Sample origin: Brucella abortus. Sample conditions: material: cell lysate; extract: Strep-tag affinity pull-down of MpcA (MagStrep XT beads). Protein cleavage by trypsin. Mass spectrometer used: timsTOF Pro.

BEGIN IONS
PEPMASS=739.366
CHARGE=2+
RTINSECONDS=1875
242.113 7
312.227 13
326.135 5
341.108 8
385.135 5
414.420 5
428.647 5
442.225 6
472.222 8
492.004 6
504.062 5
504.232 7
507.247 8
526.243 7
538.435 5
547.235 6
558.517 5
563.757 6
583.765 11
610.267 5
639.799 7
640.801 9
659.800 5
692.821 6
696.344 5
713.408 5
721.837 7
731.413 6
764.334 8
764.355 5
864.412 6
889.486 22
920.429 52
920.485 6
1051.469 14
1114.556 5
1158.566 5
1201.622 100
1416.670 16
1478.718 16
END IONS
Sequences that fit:
- FEPAGM(+15.99)VIGNDAIK: 60%
Neutral mass: 1476.717 Da
Annotation: 472.222 is int(PAGM(+15.99)V); 1201.622 is y12+